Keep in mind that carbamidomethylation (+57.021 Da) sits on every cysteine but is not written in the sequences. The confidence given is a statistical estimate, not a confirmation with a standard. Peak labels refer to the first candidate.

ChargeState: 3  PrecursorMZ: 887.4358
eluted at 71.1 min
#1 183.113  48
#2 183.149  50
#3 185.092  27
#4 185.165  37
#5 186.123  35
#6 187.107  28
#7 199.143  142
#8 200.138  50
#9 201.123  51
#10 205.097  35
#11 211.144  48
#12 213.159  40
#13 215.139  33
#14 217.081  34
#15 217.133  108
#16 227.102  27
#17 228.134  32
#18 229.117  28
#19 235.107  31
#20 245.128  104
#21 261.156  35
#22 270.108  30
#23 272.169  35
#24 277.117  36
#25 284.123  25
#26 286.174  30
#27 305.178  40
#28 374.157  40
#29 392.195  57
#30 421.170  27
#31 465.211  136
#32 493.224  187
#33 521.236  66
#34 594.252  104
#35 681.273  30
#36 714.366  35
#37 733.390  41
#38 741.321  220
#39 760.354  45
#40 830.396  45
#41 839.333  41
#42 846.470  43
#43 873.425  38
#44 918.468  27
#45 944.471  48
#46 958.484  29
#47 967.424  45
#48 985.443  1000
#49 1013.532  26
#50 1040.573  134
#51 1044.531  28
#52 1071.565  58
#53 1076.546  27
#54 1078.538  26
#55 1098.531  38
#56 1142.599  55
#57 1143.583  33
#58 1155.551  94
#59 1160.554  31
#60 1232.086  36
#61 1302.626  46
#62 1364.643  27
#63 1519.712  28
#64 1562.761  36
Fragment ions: 183.15 -> int IP-CO | 187.11 -> int VS | 199.14 -> b2 | 200.14 -> y2-H2O | 201.12 -> y2-NH3 | 205.10 -> int FG | 211.14 -> int IP | 217.08 -> int SE | 217.13 -> int PF-CO | 245.13 -> int PF | 277.12 -> int EF | 286.17 -> b3 | 305.18 -> y3 | 392.20 -> int PFF | 421.17 -> int SEFG | 465.21 -> y4 | 493.22 -> y8 2+ | 521.24 -> int PFFE | 594.25 -> y5 | 741.32 -> y6 | 830.40 -> b8 | 958.48 -> b9 | 967.42 -> y8-H2O | 985.44 -> y8 | 1071.57 -> b10 | 1098.53 -> y9 | 1142.60 -> b11 | 1155.55 -> y10 | 1302.63 -> y11 | 1562.76 -> b15
Top hit: VVSTEEGQKLASEFGIPFFECSAK (near certain)
Mods: only the fixed ones | Calculated mass: 2659.2840 Da | Bonds covered: 14 of 23 | Taxon: Phaeodactylum tricornutum | Measured neutral mass: 2659.286 Da | Stretches of unproven order: T4-Q8, S12-E13, P17-F18, S22-K24

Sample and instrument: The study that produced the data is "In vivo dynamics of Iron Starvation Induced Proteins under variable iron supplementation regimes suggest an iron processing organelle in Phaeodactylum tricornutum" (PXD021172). Species sampled: Phaeodactylum tricornutum. Digested with trypsin. The instrument was Q Exactive Plus.